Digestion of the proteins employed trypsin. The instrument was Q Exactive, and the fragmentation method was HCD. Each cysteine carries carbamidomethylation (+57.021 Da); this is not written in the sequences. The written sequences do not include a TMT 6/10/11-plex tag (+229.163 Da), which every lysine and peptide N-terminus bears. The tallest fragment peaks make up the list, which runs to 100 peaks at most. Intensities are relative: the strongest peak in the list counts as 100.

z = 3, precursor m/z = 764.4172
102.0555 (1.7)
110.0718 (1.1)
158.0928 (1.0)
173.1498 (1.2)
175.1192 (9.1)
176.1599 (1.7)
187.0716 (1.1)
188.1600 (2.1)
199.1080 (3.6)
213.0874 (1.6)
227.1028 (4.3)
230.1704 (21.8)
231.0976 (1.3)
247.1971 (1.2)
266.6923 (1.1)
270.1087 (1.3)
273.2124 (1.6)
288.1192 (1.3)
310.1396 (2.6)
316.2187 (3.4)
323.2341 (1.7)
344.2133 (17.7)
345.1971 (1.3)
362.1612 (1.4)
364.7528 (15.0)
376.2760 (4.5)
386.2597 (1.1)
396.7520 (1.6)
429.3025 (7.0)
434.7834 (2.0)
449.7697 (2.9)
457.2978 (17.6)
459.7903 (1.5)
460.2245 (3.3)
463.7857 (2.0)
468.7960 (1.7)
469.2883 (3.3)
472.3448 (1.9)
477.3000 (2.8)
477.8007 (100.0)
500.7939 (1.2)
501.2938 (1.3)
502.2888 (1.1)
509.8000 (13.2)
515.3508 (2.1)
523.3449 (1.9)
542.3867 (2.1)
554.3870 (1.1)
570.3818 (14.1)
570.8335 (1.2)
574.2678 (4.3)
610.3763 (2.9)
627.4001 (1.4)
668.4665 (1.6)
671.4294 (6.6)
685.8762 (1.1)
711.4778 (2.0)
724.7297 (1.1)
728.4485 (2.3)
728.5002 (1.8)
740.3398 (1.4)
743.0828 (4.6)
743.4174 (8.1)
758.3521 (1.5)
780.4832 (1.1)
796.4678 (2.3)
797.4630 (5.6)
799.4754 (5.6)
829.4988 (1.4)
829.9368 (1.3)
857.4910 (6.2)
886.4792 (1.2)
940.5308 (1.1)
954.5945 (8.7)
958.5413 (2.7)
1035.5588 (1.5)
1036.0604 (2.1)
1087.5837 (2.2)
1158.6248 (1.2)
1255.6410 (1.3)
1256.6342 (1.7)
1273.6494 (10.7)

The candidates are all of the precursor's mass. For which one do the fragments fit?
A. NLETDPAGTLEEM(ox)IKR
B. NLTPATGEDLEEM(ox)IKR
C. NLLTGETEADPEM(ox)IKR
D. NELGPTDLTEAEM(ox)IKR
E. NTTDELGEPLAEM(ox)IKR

The answer is C. Matched b and y ions stand at 6 for A, 6 for B, 15 for C, 5 for D and 5 for E.

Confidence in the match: 99%
Annotation: 102.0555 -> imm E | 158.0928 -> y1-NH3 | 175.1192 -> y1 | 230.1704 -> whole tag | 266.6923 -> y2^2+ | 270.1087 -> TGE-H2O internal | 288.1192 -> TGE internal | 316.2187 -> a1 | 323.2341 -> y3^2+ | 344.2133 -> b1 | 364.7528 -> y4-CH4SO^2+ | 396.7520 -> y4^2+ | 429.3025 -> a2 | 457.2978 -> b2 | 477.8007 -> y6-CH4SO^2+ | 500.7939 -> y6-H2O^2+ | 501.2938 -> y6-H2O^2+ M+1 | 509.8000 -> y6^2+ | 515.3508 -> y2-NH3 | 542.3867 -> a3 | 570.3818 -> b3 | 671.4294 -> b4 | 728.4485 -> b5 | 728.5002 -> y4-CH4SO | 743.0828 -> prec-CH4SO^3+ | 743.4174 -> prec-CH4SO^3+ M+1 | 829.4988 -> a6 | 857.4910 -> b6 | 940.5308 -> b7-H2O | 954.5945 -> y6-CH4SO | 958.5413 -> b7 | 1087.5837 -> b8 | 1158.6248 -> b9 | 1255.6410 -> b10-H2O | 1256.6342 -> b10-H2O M+1 | 1273.6494 -> b10